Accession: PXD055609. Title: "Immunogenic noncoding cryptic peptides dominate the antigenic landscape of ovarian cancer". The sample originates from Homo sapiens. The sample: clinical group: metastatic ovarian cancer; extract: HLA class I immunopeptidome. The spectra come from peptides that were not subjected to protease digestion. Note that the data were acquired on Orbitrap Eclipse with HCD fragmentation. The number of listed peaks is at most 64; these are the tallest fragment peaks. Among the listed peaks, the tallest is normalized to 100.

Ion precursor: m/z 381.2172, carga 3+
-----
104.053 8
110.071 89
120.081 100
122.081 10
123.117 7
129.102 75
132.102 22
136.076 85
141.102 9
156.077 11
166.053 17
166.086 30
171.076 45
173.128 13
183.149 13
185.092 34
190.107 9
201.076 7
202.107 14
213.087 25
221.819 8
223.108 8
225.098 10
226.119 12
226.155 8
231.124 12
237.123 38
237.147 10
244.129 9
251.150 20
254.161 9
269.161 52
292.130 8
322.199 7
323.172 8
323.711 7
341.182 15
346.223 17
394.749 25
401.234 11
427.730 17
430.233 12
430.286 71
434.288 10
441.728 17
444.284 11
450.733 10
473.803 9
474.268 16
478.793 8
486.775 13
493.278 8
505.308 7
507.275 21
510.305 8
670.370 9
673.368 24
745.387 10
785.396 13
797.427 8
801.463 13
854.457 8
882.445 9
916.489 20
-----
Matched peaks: 110.07: Imm-H, 132.10: y1, 136.08: Imm-Y, 226.16: b2, 251.15: y2-H2O, 269.16: y2, 323.17: b3-H2O, 341.18: b3, 401.23: y6 2+, 493.28: y4-NH3, 507.28: y8 2+, 510.31: y4, 673.37: y5, 745.39: PDKYQL internal, 801.46: y6, 916.49: y7
Best candidate: KPDKYQLHL [99%]
Chemical formula: C53H84N14O14
Calculated monoisotopic mass: 1140.6291 Da
Precursor error: +0.5 ppm
Bond coverage: 7 of 8
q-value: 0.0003
Measured neutral mass: 1140.630 Da